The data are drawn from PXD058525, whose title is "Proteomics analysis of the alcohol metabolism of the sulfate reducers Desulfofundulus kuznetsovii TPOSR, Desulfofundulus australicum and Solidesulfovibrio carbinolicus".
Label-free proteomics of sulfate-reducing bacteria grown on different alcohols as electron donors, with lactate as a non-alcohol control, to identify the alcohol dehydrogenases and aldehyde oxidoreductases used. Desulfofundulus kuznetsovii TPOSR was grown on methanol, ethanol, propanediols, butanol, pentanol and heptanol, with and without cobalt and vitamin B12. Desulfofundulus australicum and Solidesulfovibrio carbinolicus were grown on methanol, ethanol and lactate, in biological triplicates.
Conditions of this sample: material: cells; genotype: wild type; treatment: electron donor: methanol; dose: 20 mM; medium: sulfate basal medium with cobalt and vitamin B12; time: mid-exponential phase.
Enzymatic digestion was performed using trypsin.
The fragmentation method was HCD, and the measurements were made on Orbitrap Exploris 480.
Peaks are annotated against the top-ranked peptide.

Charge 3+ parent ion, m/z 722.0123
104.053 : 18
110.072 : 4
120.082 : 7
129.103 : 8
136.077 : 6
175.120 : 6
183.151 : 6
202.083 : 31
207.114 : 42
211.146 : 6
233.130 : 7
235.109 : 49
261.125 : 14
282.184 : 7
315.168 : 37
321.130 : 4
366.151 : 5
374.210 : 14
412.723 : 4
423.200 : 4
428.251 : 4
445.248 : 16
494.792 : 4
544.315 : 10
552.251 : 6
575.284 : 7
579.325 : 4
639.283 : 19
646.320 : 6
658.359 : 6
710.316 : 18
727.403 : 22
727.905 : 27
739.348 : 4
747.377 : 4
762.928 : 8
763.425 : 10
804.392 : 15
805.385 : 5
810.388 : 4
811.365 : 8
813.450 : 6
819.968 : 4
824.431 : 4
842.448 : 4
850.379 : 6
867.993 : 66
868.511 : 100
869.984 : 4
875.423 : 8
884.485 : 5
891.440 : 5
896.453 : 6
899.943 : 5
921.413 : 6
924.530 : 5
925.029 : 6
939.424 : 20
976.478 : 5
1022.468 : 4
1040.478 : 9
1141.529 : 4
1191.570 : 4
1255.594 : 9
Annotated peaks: 104.053 Imm-M, 120.082 Imm-F, 136.077 Imm-Y, 175.120 y1, 207.114 a2, 235.109 b2, 315.168 internal VNT, 366.151 b3, 374.210 internal PYL, 423.200 y3, 445.248 internal PYLA, 544.315 internal PYLAV, 552.251 y4, 575.284 y5-CH4SO, 639.283 y5, 646.320 y6-CH4SO, 658.359 internal PYLAVN, 710.316 y6, 739.348 b6, 804.392 y8-CH4SO, 810.388 b7, 811.365 y7, 850.379 y8-H2O, 875.423 y9-CH4SO, 891.440 b8-H2O, 899.943 y17^2, 921.413 y9-H2O, 939.424 y9, 976.478 y10-CH4SO, 1022.468 y10-H2O, 1040.478 y10, 1141.529 y11, 1191.570 y12-CH4SO
Best hit: SFMPYLAVNTTAGTASEM(+15.99)TR
Probability: 99%
Alternative assignments: none in contention
Mods: oxidation on M18 | Formula: C92H146N24O32S2 | Cleavages seen: 13 of 19 | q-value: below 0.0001 | Protein: L-threonine dehydrogenase (C3Y92_00550, A0A4P6HFU0) | Protein positions: 133-152 | Precursor neutral mass: 2163.015 Da